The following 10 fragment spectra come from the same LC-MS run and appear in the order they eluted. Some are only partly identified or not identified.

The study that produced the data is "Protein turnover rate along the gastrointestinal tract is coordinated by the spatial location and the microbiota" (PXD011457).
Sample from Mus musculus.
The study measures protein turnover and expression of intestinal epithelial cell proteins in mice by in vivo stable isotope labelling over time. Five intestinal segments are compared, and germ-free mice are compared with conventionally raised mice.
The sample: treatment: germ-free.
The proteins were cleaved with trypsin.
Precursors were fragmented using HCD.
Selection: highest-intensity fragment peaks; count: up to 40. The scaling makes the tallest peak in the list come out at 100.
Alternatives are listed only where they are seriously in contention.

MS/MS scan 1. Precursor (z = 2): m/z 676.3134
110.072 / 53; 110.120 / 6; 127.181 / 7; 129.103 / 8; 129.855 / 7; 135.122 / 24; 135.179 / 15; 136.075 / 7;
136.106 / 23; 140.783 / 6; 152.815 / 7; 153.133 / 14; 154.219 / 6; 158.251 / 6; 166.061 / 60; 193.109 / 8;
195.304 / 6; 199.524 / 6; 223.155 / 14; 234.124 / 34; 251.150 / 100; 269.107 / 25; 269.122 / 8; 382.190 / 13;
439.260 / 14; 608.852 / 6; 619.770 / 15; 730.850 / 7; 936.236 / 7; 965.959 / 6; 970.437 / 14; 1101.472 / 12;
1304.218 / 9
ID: IHMGNC(+57.02)AENTAK(+6.02)
Assignment confidence: probable, 90%
Could also be: n/a
Bond coverage: 5 of 11
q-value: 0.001
Organism: Mus musculus
Observed mass: 1350.612 Da
Fragment matches: 251.150 b2 | 110.072 immonium H | 269.107 internal HM | 135.122 y1-H2O | 136.106 y1-NH3 | 619.770 y11^2 | 223.155 a2 | 439.260 y4 | 970.437 y9 | 153.133 y1 | 382.190 b3 | 1101.472 y10

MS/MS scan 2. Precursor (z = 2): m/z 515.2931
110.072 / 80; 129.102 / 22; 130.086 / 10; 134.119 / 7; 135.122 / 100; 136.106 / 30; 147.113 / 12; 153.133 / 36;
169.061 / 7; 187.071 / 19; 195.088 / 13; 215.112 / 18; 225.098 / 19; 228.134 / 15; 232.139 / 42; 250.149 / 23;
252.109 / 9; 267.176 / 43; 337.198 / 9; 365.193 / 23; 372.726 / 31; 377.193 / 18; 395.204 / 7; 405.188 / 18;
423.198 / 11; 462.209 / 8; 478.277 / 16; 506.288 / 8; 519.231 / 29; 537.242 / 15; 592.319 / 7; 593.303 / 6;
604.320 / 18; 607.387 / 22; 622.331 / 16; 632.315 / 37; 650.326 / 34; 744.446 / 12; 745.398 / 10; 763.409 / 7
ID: EGVHGGLINK(+6.02)
Assignment confidence: confident, 99%
Could also be: n/a
Bond coverage: 7 of 9
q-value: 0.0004
Organism: Mus musculus
Observed mass: 1028.572 Da
Fragment matches: 135.122 y1-H2O | 110.072 immonium H | 267.176 y2 | 632.315 b7-H2O | 153.133 y1 | 650.326 b7 | 372.726 y7^2 | 136.106 y1-NH3 | 519.231 b6-H2O | 365.193 internal HGGL | 250.149 y2-NH3 | 607.387 y6 | 187.071 b2 | 405.188 b4-H2O | 622.331 a7 | 228.134 internal IN | 537.242 b6 | 195.088 internal HG | 744.446 y7 | 423.198 b4 | 745.398 b8-H2O | 252.109 internal HGG | 462.209 b5-H2O | 506.288 p-H2O^2 | 763.409 b8 | 169.061 b2-H2O | 395.204 a4

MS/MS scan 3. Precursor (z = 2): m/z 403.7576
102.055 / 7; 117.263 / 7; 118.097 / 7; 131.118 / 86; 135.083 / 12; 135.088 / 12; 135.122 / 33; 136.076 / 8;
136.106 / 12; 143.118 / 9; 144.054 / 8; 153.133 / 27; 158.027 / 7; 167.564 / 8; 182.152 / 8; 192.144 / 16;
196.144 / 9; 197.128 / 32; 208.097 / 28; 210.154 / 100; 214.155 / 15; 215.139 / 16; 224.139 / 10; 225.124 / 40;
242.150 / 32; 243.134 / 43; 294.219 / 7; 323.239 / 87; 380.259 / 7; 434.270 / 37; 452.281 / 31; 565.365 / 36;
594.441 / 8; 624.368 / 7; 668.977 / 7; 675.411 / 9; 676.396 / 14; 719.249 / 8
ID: LQIELGK(+6.02)
Assignment confidence: likely, 70%
Could also be: LQIEIGK(+6.02), unlikely, 30%
Observed mass: 805.501 Da
Fragment matches, assuming the first: 210.154 y2 | 323.239 y3 | 243.134 internal IE | 225.124 b2-NH3 | 434.270 y4-H2O | 565.365 y5 | 135.122 y1-H2O | 242.150 b2 | 452.281 y4 | 153.133 y1 | 192.144 y2-H2O | 215.139 internal IE-CO | 214.155 a2 | 676.396 y6-NH3 | 136.106 y1-NH3 | 224.139 b2-H2O | 675.411 y6-H2O | 102.055 immonium E

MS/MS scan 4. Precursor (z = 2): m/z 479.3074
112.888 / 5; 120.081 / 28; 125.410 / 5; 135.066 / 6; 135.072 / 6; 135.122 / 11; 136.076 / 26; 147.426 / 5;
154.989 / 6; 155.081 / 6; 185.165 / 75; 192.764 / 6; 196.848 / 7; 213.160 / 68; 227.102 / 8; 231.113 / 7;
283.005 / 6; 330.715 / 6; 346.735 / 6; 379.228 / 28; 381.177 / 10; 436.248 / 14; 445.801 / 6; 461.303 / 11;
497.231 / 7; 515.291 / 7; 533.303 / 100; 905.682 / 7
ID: VLLVPGPEK(+6.02)
Assignment confidence: confident, 99%
Could also be: n/a
Bond coverage: 4 of 8
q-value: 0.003
Organism: Mus musculus
Observed mass: 956.600 Da
Fragment matches: 533.303 y5 | 185.165 a2 | 213.160 b2 | 379.228 y3 | 436.248 y4 | 135.122 y1-H2O | 381.177 internal PGPE | 227.102 internal PE | 515.291 y5-H2O | 155.081 internal PG

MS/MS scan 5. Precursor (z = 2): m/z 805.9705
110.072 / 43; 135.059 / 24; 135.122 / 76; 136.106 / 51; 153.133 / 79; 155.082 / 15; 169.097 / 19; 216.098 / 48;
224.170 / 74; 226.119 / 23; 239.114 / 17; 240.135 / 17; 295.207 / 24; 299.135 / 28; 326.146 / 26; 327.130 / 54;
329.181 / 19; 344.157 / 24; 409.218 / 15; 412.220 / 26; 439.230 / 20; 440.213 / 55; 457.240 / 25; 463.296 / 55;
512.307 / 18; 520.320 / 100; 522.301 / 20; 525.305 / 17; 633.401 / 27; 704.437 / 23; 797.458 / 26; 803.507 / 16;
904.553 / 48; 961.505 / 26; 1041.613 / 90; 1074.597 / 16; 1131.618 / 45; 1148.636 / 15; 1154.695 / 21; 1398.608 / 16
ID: QSGAIIHTVALGPAAAK(+6.02)
Assignment confidence: confident, 99%
Could also be: n/a
Bond coverage: 13 of 16
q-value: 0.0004
Organism: Mus musculus
Observed mass: 1609.926 Da
Fragment matches: 520.320 y6 | 1041.613 y11 | 153.133 y1 | 135.122 y1-H2O | 224.170 y2 | 440.213 b5-NH3 | 463.296 y5 | 327.130 b4-NH3 | 136.106 y1-NH3 | 216.098 b2 | 904.553 y10 | 1131.618 b12-NH3 | 110.072 immonium H | 633.401 y7 | 326.146 b4-H2O | 961.505 b10-NH3 | 797.458 p-NH3^2 | 457.240 b5 | 295.207 y3 | 344.157 b4 | 226.119 internal GPA | 704.437 y8 | 1154.695 y12 | 439.230 b5-H2O | 169.097 internal PA | 329.181 internal SGAI | 512.307 y11-H2O^2 | 239.114 internal HT | 240.135 internal PAA | 803.507 y9 | 1074.597 b11-NH3 | 155.082 internal GP | 1148.636 b12 | 409.218 internal HTVA

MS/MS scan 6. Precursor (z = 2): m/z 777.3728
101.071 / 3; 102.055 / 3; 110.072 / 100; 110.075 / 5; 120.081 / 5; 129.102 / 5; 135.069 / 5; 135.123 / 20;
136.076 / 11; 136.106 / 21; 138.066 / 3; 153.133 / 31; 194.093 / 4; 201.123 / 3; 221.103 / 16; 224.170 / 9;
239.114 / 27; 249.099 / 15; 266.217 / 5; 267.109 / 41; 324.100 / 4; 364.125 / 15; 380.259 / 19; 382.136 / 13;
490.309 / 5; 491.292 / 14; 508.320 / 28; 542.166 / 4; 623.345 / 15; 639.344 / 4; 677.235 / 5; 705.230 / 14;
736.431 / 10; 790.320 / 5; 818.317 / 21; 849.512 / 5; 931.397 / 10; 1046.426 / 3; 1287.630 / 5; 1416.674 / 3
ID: HEDC(+57.02)YILDQGGLK(+6.02)
Assignment confidence: confident, 99%
Could also be: n/a
Bond coverage: 11 of 12
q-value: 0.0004
Organism: Mus musculus
Observed mass: 1552.731 Da
Fragment matches: 110.072 immonium H | 267.109 b2 | 153.133 y1 | 508.320 y5 | 239.114 a2 | 818.317 b6 | 136.106 y1-NH3 | 135.123 y1-H2O | 380.259 y4 | 623.345 y6 | 364.125 b3-H2O | 249.099 b2-H2O | 491.292 y5-NH3 | 705.230 b5 | 382.136 b3 | 136.076 immonium Y | 736.431 y7 | 931.397 b7 | 849.512 y8 | 677.235 a5 | 1287.630 y11 | 790.320 a6 | 266.217 y2 | 542.166 b4 | 324.100 internal C(+57.02)Y | 1046.426 b8 | 1416.674 y12 | 101.071 immonium Q | 102.055 immonium E

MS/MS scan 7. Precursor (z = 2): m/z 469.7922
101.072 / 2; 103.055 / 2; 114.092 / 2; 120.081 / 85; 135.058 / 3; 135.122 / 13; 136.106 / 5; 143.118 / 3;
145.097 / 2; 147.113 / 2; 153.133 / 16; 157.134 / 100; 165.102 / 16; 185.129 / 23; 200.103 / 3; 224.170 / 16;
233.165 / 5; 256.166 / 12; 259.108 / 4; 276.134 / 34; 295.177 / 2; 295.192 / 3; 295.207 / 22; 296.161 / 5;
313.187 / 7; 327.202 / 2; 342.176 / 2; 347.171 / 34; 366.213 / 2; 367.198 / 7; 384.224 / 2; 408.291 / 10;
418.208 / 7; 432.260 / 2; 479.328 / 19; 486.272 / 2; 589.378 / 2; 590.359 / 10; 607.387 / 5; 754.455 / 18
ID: AIFQAIAAK(+6.02)
Assignment confidence: confident, 99%
Could also be: n/a
Bond coverage: 7 of 8
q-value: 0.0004
Organism: Mus musculus
Observed mass: 937.570 Da
Fragment matches: 157.134 a2 | 120.081 immonium F | 347.171 internal FQA | 276.134 internal FQ | 185.129 b2 | 295.207 y3 | 479.328 y5 | 754.455 y7 | 224.170 y2 | 153.133 y1 | 135.122 y1-H2O | 256.166 internal AIA | 590.359 y6-NH3 | 408.291 y4 | 313.187 internal QAI | 607.387 y6 | 136.106 y1-NH3 | 200.103 internal QA | 327.202 internal AIAA | 384.224 internal QAIA | 101.072 immonium Q

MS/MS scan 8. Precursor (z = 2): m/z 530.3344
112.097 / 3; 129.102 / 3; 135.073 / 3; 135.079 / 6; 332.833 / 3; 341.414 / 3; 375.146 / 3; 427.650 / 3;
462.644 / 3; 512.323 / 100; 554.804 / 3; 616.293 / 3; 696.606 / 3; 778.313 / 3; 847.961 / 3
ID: unassigned
Observed mass: 1058.654 Da

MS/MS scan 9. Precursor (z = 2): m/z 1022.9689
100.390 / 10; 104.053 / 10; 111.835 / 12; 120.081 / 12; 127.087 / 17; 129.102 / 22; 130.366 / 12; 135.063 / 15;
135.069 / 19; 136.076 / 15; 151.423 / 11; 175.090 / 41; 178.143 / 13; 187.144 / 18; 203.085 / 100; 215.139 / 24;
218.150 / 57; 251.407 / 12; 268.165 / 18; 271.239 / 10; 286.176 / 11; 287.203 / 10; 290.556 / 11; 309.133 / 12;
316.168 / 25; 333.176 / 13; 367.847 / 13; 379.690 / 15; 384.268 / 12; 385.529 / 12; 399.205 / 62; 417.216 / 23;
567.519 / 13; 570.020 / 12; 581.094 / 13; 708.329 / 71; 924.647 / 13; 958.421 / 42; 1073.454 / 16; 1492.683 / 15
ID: AMITLGQEQDSYGGNFDAK
Assignment confidence: probable, 90%
Could also be: n/a
Bond coverage: 8 of 18
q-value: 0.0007
Organism: Mus musculus
Observed mass: 2043.923 Da
Fragment matches: 203.085 b2 | 708.329 y7 | 399.205 b4-H2O | 218.150 y2 | 958.421 y9 | 175.090 a2 | 316.168 b3 | 215.139 internal IT | 417.216 b4 | 129.102 y1-H2O | 187.144 internal IT-CO | 1073.454 y10 | 136.076 immonium Y | 333.176 y3 | 120.081 immonium F | 104.053 immonium M

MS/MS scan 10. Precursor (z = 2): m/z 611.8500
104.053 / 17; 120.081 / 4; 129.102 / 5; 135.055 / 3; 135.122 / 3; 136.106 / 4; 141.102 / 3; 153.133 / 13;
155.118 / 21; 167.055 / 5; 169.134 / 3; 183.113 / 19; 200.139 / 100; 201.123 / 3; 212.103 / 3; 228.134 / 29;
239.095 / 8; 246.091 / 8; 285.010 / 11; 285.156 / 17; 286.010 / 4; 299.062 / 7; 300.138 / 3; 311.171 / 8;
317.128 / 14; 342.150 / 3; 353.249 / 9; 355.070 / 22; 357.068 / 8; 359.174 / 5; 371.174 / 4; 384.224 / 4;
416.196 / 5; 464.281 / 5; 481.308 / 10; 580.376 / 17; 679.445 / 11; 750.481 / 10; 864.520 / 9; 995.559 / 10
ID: NLMNAVVQTVK(+6.02)
Assignment confidence: confident, 99%
Could also be: n/a
Bond coverage: 8 of 10
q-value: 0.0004
Observed mass: 1221.685 Da
Fragment matches: 200.139 a2 | 228.134 b2 | 183.113 internal TV-H2O | 104.053 immonium M | 580.376 y5 | 285.156 internal NAV | 317.128 internal MNA | 153.133 y1 | 679.445 y6 | 750.481 y7 | 481.308 y4 | 995.559 y9 | 353.249 y3 | 864.520 y8 | 246.091 internal MN | 464.281 y4-NH3 | 416.196 internal MNAV | 359.174 b3 | 136.106 y1-NH3 | 384.224 internal NAVV | 135.122 y1-H2O | 342.150 b3-NH3 | 201.123 internal TV